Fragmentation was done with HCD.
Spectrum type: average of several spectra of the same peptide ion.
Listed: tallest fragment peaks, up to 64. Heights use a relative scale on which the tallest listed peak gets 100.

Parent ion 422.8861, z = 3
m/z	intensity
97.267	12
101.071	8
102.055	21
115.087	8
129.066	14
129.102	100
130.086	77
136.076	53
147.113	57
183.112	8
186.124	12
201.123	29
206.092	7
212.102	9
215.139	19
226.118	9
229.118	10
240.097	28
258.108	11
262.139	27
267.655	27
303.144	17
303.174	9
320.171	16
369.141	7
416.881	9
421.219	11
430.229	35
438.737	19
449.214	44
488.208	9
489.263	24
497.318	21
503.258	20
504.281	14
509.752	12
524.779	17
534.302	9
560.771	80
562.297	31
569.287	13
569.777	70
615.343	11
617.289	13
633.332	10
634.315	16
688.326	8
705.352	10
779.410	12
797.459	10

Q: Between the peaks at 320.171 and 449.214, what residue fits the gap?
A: The two peaks differ by 129.043; this matches glutamate (E), residue mass 129.043.

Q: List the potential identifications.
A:
* YRELASREDK (confident, 99%)

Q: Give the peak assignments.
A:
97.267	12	unassigned
101.071	8	unassigned
102.055	21	imm(E)
115.087	8	unassigned
129.066	14	unassigned
129.102	100	y1-H2O
130.086	77	y1-NH3
136.076	53	imm(Y)
147.113	57	y1
183.112	8	unassigned
186.124	12	unassigned
201.123	29	unassigned
206.092	7	unassigned
212.102	9	unassigned
215.139	19	unassigned
226.118	9	unassigned
229.118	10	unassigned
240.097	28	unassigned
258.108	11	unassigned
262.139	27	y2
267.655	27	unassigned
303.144	17	b2-NH3
303.174	9	unassigned
320.171	16	b2
369.141	7	unassigned
416.881	9	p-H2O(3+)
421.219	11	a3
430.229	35	b7-NH3(2+)
438.737	19	b7(2+)
449.214	44	b3
488.208	9	internal SRED
489.263	24	unassigned
497.318	21	unassigned
503.258	20	b8(2+)
504.281	14	unassigned
509.752	12	unassigned
524.779	17	unassigned
534.302	9	a4
560.771	80	b9(2+)
562.297	31	b4
569.287	13	unassigned
569.777	70	unassigned
615.343	11	unassigned
617.289	13	y5-NH3
633.332	10	b5
634.315	16	y5
688.326	8	y6-NH3
705.352	10	y6
779.410	12	unassigned
797.459	10	unassigned

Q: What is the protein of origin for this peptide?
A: UDP-galactopyranose mutase (glf, P37747), residues 325 to 334.